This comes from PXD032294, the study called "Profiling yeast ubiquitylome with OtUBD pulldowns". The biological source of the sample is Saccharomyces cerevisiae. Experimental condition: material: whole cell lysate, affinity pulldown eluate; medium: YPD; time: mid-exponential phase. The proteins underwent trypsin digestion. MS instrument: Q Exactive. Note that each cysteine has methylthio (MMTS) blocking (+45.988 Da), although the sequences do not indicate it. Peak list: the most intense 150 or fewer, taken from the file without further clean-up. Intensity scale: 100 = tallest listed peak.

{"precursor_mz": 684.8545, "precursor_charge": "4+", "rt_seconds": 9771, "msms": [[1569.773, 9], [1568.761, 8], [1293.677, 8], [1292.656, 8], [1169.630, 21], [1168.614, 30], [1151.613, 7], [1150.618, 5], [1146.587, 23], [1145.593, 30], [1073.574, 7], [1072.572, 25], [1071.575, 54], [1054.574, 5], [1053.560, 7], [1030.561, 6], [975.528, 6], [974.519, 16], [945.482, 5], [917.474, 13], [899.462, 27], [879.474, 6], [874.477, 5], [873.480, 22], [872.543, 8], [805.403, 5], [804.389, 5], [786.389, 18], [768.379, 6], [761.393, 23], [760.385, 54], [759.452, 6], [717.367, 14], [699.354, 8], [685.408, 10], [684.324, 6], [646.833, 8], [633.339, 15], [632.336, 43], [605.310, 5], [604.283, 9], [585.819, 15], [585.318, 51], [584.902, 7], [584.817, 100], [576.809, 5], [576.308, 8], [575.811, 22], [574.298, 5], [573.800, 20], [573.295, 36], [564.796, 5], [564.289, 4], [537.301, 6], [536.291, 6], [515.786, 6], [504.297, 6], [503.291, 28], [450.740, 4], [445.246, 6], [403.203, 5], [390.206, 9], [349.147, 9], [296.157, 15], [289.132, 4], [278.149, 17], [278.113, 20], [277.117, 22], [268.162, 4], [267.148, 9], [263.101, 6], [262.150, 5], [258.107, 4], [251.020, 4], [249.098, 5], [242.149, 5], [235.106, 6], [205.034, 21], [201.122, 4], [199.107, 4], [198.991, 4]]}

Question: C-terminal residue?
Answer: That is arginine (R).

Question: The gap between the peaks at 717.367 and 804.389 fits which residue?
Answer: The gap amounts to 87.022; the matching residue is serine (S) at residue mass 87.032.

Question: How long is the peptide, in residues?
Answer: Residue count: 23.

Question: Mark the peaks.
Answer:
262.150  y2 +SR
390.206  y3 +Q
503.291  y4 +I
632.336  y5 +E
760.385  y6 +Q
873.480  y7 +L
974.519  y8 +T
1071.575  y9 +P
536.291  y9++
1168.614  y10 +P
584.817  y10++
604.283  b5
717.367  b6 +I
804.389  b7 +S
917.474  b8 +L
1030.561  b9 +L
515.786  b9++
1145.593  b10 +D
573.295  b10++
1292.656  b11 +F
646.833  b11++
1568.761  b13 +FE
1053.560  y9-H2O
1150.618  y10-H2O
1151.613  y10-NH3
575.811  y10-H2O++
249.098  b2-H2O
699.354  b6-H2O
786.389  b7-H2O
899.462  b8-H2O
564.289  b10-H2O++
199.107  int PT
201.122  int IS
235.106  int DF-CO
242.149  int LQ
258.107  int QE
263.101  int DF
277.117  int FE
278.149  int PPT-H2O
296.157  int PPT
537.301  int PPTLQ
504.297  y4 M+1
564.796  b10-H2O++ M+1
573.800  b10++ M+1
574.298  b10++ M+2
576.308  y10-H2O++ M+1
576.809  y10-H2O++ M+2
585.318  y10++ M+1
585.819  y10++ M+2
633.339  y5 M+1
761.393  y6 M+1
874.477  y7 M+1
975.528  y8 M+1
1072.572  y9 M+1
1073.574  y9 M+2
1146.587  b10 M+1
1569.773  b13 M+1

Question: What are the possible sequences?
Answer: EHVHTISLLDFFEPPTLQEIQSR - 99%

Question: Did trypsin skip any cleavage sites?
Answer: Zero missed sites.

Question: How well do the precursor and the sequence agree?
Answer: Calculation gives m/z 684.8552, hence an error of -1.1 ppm.

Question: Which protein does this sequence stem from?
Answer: tRNA (adenine(58)-N(1))-methyltransferase non-catalytic subunit TRM6 (GCD10, P41814), residues 294 to 316.

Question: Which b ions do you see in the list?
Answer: b5, b6, b7, b8, b9, b10, b11 and b13.